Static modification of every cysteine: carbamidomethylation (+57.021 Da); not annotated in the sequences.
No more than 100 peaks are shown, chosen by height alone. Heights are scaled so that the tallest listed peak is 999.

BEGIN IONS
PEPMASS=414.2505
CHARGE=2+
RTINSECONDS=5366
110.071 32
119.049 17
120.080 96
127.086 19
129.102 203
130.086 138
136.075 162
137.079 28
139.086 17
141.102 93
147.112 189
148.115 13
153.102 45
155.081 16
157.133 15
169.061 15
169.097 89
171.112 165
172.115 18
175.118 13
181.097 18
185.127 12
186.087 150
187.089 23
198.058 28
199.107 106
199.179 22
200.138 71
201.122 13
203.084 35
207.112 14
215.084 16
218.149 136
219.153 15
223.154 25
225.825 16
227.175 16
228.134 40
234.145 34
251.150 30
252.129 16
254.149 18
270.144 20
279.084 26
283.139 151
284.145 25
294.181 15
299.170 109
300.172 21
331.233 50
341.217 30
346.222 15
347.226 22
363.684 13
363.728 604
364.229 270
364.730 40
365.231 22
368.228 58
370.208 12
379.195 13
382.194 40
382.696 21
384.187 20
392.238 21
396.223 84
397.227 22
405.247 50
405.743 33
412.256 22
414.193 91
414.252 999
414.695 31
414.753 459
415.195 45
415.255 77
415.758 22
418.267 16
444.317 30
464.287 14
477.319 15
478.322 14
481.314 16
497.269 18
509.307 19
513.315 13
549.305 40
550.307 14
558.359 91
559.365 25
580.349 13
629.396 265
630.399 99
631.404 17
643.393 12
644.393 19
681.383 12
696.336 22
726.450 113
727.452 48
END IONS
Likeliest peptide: TPANLLAK
Estimated probability: 0.99
Competing matches: -
PTMs: none | Formula: C37H66N10O11 | Calculated mass: 826.4913 Da | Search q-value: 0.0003 | Measured neutral mass: 826.486 Da | Specificity: one end was not made by the enzyme
Ions assigned: 414.252 parent²⁺, 363.728 y7²⁺, 414.753 parent²⁺+i, 364.229 y7²⁺+i, 629.396 y6, 129.102 y1-H2O, 147.112 y1, 171.112 a2, 283.139 int PAN, 186.087 int AN, 130.086 y1-NH3, 218.149 y2, 726.450 y7, 299.170 int ANL, 199.107 b2, 630.399 y6+i, 141.102 int PA-CO, 558.359 y5, 169.097 int PA, 396.223 int PANL, 415.255 parent²⁺+2i, 200.138 y2-H2O, 331.233 y3, 405.247 parent-H2O²⁺, 727.452 y7+i, 228.134 int NL, 364.730 y7²⁺+2i, 405.743 parent-NH3²⁺, 444.317 y4, 341.217 int NLL, 284.145 int PAN+i, 559.365 y5+i, 187.089 int AN+i, 412.256 int ANLL, 415.758 parent²⁺+3i, 365.231 y7²⁺+3i, 199.179 int LL-CO, 397.227 int PANL+i, 300.172 int ANL+i, 270.144 b3, 384.187 b4, 509.307 int PANLL, 172.115 a2+i, 497.269 b5, 181.097 b2-H2O, 631.404 y6+2i, 227.175 int LL, 219.153 y2+i, 157.133 int LA-CO, 201.122 y2-NH3, 148.115 y1+i, 185.127 int LA

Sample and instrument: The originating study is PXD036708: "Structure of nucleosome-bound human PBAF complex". The biological material was derived from Homo sapiens. Recorded for this sample: strain: Expi293F; material: purified recombinant PBAF complex bound to acetylated nucleosome; treatment: DSS cross-linking with ADP-BeF3. Peptides were produced with trypsin as the protease. Data were collected with HCD fragmentation on Q Exactive.